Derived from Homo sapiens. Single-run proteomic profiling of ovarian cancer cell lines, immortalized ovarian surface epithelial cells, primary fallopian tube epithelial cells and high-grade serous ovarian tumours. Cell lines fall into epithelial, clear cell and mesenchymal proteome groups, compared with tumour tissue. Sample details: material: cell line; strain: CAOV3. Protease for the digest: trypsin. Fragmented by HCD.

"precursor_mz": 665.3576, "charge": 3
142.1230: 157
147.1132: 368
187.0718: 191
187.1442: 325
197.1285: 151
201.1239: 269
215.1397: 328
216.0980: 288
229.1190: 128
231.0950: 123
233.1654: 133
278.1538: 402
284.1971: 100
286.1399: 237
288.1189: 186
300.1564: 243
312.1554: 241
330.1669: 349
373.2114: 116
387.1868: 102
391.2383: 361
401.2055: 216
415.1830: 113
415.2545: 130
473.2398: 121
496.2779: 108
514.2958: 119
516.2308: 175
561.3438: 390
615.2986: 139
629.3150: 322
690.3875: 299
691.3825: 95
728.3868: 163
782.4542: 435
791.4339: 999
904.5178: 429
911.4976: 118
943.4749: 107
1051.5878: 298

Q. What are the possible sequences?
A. ITDIGEVSQFLTEGIIMK - secure

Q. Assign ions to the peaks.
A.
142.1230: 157 ?
147.1132: 368 y1+
187.0718: 191 int. GE
187.1442: 325 a2+
197.1285: 151 b2-H2O+
201.1239: 269 int. DI-CO
215.1397: 328 b2+
216.0980: 288 int. SQ
229.1190: 128 int. DI
231.0950: 123 ?
233.1654: 133 ?
278.1538: 402 y2+
284.1971: 100 int. GII
286.1399: 237 int. DIG
288.1189: 186 int. TEG
300.1564: 243 int. IGE
312.1554: 241 b3-H2O+
330.1669: 349 b3+
373.2114: 116 ?
387.1868: 102 int. TDIG
391.2383: 361 y3+
401.2055: 216 int. LTEG
415.1830: 113 int. DIGE
415.2545: 130 ?
473.2398: 121 ?
496.2779: 108 ?
514.2958: 119 ?
516.2308: 175 ?
561.3438: 390 y5+
615.2986: 139 ?
629.3150: 322 b6+
690.3875: 299 y6+
691.3825: 95 ?
728.3868: 163 b7+
782.4542: 435 ?
791.4339: 999 y7+
904.5178: 429 y8+
911.4976: 118 ?
943.4749: 107 b9+
1051.5878: 298 y9+

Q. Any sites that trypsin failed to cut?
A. None were missed.